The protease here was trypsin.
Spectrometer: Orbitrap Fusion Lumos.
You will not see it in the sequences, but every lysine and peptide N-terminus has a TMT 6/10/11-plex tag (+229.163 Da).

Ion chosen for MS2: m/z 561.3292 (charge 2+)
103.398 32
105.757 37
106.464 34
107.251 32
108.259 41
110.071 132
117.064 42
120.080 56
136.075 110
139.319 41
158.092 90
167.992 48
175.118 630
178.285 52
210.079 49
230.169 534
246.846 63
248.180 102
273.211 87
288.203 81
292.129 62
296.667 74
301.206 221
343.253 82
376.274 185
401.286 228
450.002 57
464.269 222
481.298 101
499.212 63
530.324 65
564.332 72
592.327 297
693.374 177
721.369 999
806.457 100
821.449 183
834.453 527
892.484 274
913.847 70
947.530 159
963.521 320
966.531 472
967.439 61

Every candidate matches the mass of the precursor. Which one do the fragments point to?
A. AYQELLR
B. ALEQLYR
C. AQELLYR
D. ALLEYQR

Candidate A.

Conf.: very high
Fragment matches:
| m/z | ion |
|---|---|
| 175.118 | y1 |
| 288.203 | y2 |
| 401.286 | y3 |
| 530.324 | y4 |
| 821.449 | y6 |
| 301.206 | b1 |
| 464.269 | b2 |
| 592.327 | b3 |
| 721.369 | b4 |
| 834.453 | b5 |
| 947.530 | b6 |
| 158.092 | y1-NH3 |
| 273.211 | a1 |
| 564.332 | a3 |
| 693.374 | a4 |
| 806.457 | a5 |
| 292.129 | internal YQ |
| 136.075 | Imm-Y |
| 230.169 | whole tag |